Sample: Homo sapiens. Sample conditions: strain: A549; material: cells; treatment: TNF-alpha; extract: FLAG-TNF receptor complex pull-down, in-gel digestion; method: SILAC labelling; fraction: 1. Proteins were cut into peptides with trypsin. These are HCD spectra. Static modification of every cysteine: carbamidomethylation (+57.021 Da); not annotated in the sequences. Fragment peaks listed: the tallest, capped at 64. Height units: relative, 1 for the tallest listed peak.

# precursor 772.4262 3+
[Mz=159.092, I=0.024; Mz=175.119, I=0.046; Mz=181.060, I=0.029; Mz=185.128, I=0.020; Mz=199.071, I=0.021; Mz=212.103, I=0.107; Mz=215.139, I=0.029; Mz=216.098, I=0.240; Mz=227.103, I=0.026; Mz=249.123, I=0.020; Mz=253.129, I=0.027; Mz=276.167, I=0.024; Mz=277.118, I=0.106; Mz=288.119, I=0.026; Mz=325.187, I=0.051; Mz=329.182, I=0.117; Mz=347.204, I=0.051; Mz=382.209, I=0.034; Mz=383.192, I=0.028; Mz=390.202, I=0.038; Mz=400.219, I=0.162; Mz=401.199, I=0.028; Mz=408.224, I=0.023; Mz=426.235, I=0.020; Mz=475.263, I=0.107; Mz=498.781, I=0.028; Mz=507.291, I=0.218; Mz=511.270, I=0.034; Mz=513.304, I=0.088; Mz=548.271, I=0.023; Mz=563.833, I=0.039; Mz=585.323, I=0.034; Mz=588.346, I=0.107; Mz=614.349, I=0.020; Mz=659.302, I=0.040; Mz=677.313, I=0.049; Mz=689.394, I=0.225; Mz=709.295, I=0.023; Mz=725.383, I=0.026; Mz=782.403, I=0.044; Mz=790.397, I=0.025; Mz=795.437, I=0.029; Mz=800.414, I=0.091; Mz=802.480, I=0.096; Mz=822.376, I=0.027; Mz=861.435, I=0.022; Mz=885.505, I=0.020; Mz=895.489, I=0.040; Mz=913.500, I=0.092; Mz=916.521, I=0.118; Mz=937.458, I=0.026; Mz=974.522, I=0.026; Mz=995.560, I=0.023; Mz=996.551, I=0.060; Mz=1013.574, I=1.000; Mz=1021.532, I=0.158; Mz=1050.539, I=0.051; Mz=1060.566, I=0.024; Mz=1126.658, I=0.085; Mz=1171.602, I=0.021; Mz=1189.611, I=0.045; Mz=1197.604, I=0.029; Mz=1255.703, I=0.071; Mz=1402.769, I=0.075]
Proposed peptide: SQIAITEGIFELPNLTIQATR [0.99]
Molecular formula: C103H171N27O33
Mass error: +1.5 ppm
Share of listed intensity explained: 84%
Cleavages seen: 18 of 20
From protein: Intermembrane lipid transfer protein VPS13B (VPS13B, Q7Z7G8)
Protein positions: 782-802
Species: Homo sapiens
Fragment annotation: 175.12: y(1) | 185.13: IA internal | 199.07: b(2)-NH3 | 212.10: PN internal | 215.14: IT internal | 216.10: b(2) | 249.12: FE-CO internal | 276.17: y(2) | 277.12: FE internal | 288.12: TEG internal | 325.19: LPN internal | 329.18: b(3) | 347.20: y(3) | 382.21: b(4)-H2O | 383.19: b(4)-NH3 | 390.20: IFE internal | 400.22: b(4) | 426.24: PNLT internal | 475.26: y(4) | 498.78: y(9)-NH3++ | 507.29: y(9)++ | 513.30: b(5) | 563.83: y(10)++ | 588.35: y(5) | 614.35: b(6) | 689.39: y(6) | 725.38: b(7)-H2O | 782.40: b(8)-H2O | 800.41: b(8) | 802.48: y(7) | 885.51: a(9) | 895.49: b(9)-H2O | 913.50: b(9) | 916.52: y(8) | 995.56: y(9)-H2O | 996.55: y(9)-NH3 | 1013.57: y(9) | 1060.57: b(10) | 1126.66: y(10) | 1171.60: b(11)-H2O | 1189.61: b(11) | 1255.70: y(11) | 1402.77: y(12)